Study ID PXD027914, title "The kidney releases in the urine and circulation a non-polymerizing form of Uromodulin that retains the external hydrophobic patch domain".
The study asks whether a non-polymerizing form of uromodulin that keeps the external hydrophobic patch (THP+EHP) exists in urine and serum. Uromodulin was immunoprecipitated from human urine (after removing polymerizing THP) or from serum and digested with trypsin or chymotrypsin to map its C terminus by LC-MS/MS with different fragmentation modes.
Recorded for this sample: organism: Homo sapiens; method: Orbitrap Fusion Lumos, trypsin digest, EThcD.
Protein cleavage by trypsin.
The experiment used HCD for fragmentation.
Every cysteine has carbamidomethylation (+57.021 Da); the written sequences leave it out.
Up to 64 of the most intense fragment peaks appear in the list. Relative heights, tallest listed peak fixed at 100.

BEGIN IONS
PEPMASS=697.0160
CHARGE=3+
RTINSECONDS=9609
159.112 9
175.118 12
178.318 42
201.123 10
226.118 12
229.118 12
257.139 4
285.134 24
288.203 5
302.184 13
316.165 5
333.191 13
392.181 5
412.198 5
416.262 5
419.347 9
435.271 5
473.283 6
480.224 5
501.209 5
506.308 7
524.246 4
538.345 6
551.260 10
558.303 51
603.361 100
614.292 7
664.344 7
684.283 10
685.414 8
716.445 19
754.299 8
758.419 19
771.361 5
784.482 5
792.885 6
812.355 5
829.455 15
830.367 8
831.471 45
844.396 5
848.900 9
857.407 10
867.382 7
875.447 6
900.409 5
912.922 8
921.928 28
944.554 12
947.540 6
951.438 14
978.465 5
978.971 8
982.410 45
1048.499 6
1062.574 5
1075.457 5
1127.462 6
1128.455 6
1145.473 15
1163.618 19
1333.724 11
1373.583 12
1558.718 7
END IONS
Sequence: SPNPQDDLDYLDIPAFLR [99%]
Chemical formula: C94H141N23O31 | Error: +4.7 ppm | Backbone bonds with an ion: 12 of 17 | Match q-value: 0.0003 | Neutral mass: 2088.026 Da
Ion assignments: [(175.12, "y1"), (288.20, "y2"), (302.18, "y5(2+)"), (316.17, "internal PAF"), (392.18, "internal LDY"), (435.27, "y3"), (506.31, "y4"), (524.25, "b5"), (603.36, "y5"), (684.28, "internal PQDDLD"), (716.45, "y6"), (754.30, "b7"), (831.47, "y7"), (867.38, "b8"), (944.55, "y8"), (982.41, "b9"), (1127.46, "b10-H2O"), (1128.46, "b10-NH3"), (1145.47, "b10"), (1373.58, "b12")]
Further peaks fit a co-eluting peptide: FHTDISELEERLNEELASLPQWK [z=4] - b2 285.13, y2 333.19, b4 501.21, y4 558.30, b5 614.29, y6 758.42, y7 829.46, b7 830.37